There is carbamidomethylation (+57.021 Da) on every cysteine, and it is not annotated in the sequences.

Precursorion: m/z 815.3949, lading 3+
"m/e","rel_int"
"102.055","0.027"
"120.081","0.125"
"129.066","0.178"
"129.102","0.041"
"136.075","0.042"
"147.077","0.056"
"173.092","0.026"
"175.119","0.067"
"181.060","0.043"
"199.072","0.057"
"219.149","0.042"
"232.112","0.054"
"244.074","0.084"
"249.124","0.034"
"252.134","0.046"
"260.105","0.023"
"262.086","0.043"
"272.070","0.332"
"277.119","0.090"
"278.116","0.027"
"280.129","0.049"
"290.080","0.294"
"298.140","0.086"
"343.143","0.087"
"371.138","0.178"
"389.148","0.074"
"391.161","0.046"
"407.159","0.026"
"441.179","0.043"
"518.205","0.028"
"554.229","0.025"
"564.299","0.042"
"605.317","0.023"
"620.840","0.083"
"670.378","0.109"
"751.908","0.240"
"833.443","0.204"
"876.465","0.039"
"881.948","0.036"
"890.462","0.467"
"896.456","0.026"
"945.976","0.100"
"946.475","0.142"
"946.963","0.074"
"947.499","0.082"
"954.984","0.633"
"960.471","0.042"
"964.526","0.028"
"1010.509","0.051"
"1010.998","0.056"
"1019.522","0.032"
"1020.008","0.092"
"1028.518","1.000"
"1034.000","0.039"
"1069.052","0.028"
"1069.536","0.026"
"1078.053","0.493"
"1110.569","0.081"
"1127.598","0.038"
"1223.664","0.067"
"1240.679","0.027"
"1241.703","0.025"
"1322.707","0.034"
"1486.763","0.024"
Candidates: {"ECVFENYYVLYASALYRQR": "99%"}
Elemental formula: C112H162N28O32S; Calculated mass: 2443.1631 Da; Matched intensity: 82%; Bond coverage: 11 of 18; Measured neutral mass: 2443.163 Da
What each peak is:
102.055 a1
120.081 imm(F)
136.075 imm(Y)
175.119 y1
232.112 internal CV-CO
249.124 internal FE-CO
260.105 internal CV
262.086 a2
272.070 b2-H2O
277.119 internal FE
278.116 internal NY
290.080 b2
371.138 b3-H2O
389.148 b3
391.161 internal FEN
407.159 internal ENY
441.179 internal NYY
518.205 b4-H2O
564.299 y9^2
605.317 y4-NH3
620.840 y10^2
670.378 y11^2
751.908 y12^2
833.443 y13^2
876.465 y7-NH3
881.948 y14-NH3^2
890.462 y14^2
945.976 y15-H2O^2
946.475 y15-NH3^2
947.499 y8-NH3
954.984 y15^2
964.526 y8
1020.008 y16-NH3^2
1028.518 y16^2
1069.052 y17-H2O^2
1069.536 y17-NH3^2
1078.053 y17^2
1110.569 y9-NH3
1127.598 y9
1223.664 y10-NH3
1240.679 y10

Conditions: Sample details: run type: standard. Dissociation method: HCD. These are synthetic peptides, not a digest.